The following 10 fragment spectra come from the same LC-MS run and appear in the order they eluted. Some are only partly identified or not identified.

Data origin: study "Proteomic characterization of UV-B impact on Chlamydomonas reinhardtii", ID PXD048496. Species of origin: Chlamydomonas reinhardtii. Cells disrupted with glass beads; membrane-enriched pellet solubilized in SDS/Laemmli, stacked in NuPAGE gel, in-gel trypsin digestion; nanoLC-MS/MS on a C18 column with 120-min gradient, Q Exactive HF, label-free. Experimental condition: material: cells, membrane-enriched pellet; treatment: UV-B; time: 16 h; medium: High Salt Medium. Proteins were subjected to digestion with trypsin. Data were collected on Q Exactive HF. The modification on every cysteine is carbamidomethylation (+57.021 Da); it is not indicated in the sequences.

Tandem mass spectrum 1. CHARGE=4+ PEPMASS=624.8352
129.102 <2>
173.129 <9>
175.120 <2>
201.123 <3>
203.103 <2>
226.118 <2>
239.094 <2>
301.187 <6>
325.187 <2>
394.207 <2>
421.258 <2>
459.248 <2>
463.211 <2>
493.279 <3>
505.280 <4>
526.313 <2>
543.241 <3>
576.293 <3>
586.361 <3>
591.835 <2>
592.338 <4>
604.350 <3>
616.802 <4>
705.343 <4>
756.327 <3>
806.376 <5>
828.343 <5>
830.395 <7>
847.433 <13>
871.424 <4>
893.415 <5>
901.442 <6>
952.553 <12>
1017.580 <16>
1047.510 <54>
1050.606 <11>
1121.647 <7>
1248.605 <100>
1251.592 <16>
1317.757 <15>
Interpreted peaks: y1-H2O at 129.102, a2 at 203.103, y3 at 301.187, b7-H2O at 705.343, y11 at 1050.606, y12 at 1121.647, y14 at 1317.757
Assignment: TEPAPQVAQQEPVAPSRPAAVAPGK (prob. 0.60)
Probably co-isolated: TVAENEVVQMK/2 at m/z 624.32, with b2 at 201.123, y4 at 505.280, y5 at 604.350, y7 at 847.433, y9 at 1047.510

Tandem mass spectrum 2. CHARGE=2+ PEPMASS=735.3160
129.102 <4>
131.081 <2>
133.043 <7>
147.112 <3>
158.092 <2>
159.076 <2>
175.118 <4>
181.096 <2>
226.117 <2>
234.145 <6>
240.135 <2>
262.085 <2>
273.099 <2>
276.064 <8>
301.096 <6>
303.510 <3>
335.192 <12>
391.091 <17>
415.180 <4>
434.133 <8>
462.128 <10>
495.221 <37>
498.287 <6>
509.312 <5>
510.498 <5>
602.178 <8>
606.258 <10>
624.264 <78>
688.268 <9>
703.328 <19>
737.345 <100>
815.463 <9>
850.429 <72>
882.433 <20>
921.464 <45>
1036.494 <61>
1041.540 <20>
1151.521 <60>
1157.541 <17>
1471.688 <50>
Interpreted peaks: y1-H2O at 129.102, a2 at 131.081, imm C(cam) at 133.043, y1 at 147.112, b2 at 159.076, y2 at 234.145, internal TC at 262.085, internal CD at 276.064, b3-H2O at 301.096, y3 at 335.192, internal CDD at 391.091, internal DDAL at 415.180, b4 at 434.133, internal CDDA at 462.128, y4 at 495.221, y5-H2O at 606.258, y5 at 624.264, y6 at 737.345, y7 at 850.429, y8 at 921.464, y9 at 1036.494, y10 at 1151.521
Assignment: GTCDDALIECTSK (prob. 0.99)

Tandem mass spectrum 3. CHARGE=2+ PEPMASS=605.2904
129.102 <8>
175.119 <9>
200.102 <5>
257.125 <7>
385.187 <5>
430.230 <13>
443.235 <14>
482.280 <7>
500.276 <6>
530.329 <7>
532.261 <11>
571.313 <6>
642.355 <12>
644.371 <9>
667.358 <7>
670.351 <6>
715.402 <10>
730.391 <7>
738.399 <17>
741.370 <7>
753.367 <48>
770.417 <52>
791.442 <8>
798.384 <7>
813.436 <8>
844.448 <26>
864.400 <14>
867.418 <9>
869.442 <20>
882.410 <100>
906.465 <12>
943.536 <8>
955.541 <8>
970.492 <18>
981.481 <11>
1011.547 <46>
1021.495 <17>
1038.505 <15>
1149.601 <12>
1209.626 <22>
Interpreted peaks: y1-H2O at 129.102, y5 at 530.329, y6 at 644.371, y7 at 791.442, y8 at 906.465, y9 at 1021.495
Assignment: STDDFNAAQLK (prob. 0.90)

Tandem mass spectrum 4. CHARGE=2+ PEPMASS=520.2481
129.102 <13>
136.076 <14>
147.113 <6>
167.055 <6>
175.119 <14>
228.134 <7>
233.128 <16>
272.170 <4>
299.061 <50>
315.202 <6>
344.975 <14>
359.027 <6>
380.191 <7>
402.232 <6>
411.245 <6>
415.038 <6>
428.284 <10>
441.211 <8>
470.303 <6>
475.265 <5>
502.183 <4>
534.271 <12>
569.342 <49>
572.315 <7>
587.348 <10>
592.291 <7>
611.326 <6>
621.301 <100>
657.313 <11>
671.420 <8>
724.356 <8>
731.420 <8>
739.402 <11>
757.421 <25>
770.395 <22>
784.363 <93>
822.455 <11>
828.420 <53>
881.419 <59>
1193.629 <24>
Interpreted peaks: imm Y at 136.076, y1 at 175.119, a3 at 228.134, y7^2+ at 441.211, y4 at 534.271, y5 at 621.301, y6 at 784.363, y7 at 881.419
Assignment: SAPYSMIDR (prob. 0.99)

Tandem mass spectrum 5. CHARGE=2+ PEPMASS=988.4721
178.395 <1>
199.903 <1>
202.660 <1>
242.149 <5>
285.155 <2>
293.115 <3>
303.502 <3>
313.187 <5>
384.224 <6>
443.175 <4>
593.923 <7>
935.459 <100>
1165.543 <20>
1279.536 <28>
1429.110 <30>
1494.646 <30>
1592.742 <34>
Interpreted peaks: b3 at 242.149, b4 at 313.187, b5 at 384.224, y9 at 935.459
Assignment: AAVAAVDVDNDPYGEAGVSR (prob. 0.90)

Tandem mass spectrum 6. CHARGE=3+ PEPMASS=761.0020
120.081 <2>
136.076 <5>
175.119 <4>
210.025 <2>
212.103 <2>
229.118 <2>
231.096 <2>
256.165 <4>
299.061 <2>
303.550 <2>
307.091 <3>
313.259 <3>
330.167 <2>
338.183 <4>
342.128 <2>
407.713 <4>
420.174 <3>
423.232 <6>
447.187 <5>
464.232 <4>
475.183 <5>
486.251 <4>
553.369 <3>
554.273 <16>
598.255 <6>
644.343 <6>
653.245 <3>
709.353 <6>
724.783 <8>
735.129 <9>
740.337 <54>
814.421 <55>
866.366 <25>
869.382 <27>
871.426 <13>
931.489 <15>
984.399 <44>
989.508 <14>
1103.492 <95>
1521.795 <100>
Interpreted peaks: imm F at 120.081, y1 at 175.119, b3 at 256.165, internal TEV at 330.167, y3 at 423.232, y4 at 554.273, y10^2+ at 598.255, y6 at 740.337, y7 at 869.382, y8 at 984.399
Assignment: ALAAETEVEDGPNDEGEMFTR (prob. 0.90)

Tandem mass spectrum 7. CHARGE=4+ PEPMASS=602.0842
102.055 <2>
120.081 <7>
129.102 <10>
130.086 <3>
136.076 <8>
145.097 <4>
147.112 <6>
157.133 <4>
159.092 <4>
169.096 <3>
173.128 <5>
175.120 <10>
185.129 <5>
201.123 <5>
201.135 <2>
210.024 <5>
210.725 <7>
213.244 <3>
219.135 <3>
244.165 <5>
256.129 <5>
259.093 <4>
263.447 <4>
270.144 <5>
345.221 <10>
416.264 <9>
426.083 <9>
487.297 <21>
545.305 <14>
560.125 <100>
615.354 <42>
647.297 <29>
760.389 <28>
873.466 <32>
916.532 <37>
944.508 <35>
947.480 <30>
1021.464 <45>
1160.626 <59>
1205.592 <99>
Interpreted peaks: imm E at 102.055, imm F at 120.081, a2 at 145.097, y1 at 175.120, b3-H2O at 256.129, y3 at 345.221, y4 at 416.264, y5 at 487.297, y6 at 615.354, y9 at 916.532, y11 at 1160.626
Assignment: ATTVSELRGTTKPFSTLQAAVAR (prob. 0.90)

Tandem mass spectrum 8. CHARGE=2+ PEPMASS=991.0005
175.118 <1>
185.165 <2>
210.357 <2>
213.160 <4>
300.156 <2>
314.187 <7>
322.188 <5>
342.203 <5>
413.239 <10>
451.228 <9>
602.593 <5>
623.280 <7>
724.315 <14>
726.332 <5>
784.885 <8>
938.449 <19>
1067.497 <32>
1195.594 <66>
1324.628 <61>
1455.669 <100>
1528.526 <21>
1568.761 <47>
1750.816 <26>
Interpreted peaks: y1 at 175.118, a2 at 185.165, b2 at 213.160, internal VEA at 300.156, y2 at 322.188, b3 at 342.203, b4 at 413.239, y3 at 451.228, y5 at 623.280, y6 at 724.315, y13^2+ at 784.885, y8 at 938.449, y9 at 1067.497, y10 at 1195.594, y11 at 1324.628, y12 at 1455.669, y13 at 1568.761, y15-H2O at 1750.816
Assignment: IVEALMEKETLTGDEFR (prob. 0.99)

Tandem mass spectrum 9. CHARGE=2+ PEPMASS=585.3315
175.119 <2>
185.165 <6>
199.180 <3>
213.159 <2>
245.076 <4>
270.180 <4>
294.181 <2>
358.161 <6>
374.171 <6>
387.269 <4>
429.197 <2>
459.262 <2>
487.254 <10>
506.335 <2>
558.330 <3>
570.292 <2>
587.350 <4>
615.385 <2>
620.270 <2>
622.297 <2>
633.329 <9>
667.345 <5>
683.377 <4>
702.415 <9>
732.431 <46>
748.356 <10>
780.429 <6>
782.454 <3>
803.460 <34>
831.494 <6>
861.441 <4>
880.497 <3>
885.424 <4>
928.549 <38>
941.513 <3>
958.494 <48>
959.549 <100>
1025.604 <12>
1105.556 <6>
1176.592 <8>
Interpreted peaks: internal PPV at 294.181, internal PEF at 374.171, internal PEFL at 487.254, y4 at 506.335, internal PVPEF at 570.292, internal PPVPEF at 667.345, internal PVPEFL at 683.377, y6 at 732.431, y7 at 831.494, y8 at 928.549, y9 at 1025.604
Assignment: SGPPVPEFLVK (prob. 0.99)

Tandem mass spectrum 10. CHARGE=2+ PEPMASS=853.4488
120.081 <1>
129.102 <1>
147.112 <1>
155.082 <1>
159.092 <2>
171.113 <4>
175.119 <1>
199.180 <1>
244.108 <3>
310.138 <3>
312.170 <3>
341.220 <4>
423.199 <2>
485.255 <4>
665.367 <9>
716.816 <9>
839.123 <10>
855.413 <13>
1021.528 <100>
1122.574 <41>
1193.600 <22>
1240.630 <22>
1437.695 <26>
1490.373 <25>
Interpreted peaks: imm F at 120.081, y1-H2O at 129.102, y1 at 147.112, imm W at 159.092, b2 at 171.113, internal GW at 244.108, y6 at 665.367, y10 at 1021.528, y11 at 1122.574, y12 at 1193.600
Assignment: VAVGWATPTGTGFNSLK (prob. 0.90)